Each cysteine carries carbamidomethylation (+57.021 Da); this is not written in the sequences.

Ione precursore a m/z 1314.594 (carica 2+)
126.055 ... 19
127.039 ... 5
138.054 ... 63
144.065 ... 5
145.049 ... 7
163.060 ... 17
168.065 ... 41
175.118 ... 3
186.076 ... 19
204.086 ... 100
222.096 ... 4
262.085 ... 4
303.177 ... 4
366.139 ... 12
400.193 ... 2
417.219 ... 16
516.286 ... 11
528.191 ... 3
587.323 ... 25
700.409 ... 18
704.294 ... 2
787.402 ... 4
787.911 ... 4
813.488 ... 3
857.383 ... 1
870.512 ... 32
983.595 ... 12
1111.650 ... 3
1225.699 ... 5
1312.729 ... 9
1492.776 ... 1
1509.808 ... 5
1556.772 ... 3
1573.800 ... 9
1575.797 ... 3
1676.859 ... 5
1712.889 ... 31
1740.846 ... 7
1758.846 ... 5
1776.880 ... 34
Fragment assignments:
138.054,HexNAc fragment
144.065,HexNAc fragment
168.065,HexNAc-2H2O
175.118,y1
186.076,HexNAc-H2O
204.086,HexNAc
262.085,b2
303.177,y2
366.139,HexHexNAc
400.193,y3-NH3
417.219,y3
516.286,y4
528.191,Hex2HexNAc
587.323,y5
700.409,y6
704.294,b6
787.402,Y0(2+)
813.488,y7
857.383,b8-NH3
870.512,y8
983.595,y9
1111.650,y10
1225.699,y11
1312.729,y12
1573.800,Y0
1776.880,Y1
Sequence: N(+1054.37)M(+15.99)SNQLGLLAVNQR
Chance of being right: 90%
Alternative assignments: none
Molecular formula: C104H178N24O52S
Calculated monoisotopic mass: 2627.1743 Da
Bond coverage: 12 of 13
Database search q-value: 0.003
Protein match: Myeloperoxidase (MPO, P05164)

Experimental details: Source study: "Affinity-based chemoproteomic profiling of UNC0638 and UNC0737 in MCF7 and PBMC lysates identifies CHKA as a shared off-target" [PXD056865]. The material is from Homo sapiens. Recorded for this sample: strain: peripheral blood mononuclear cells; material: whole cell lysate; extract: affinity pull-down on immobilised UNC0965 (biotinylated UNC0638). Digestion of the proteins employed trypsin. Spectra were acquired on Q Exactive. Fragments with a clear isotope pattern were recalculated as singly charged ions.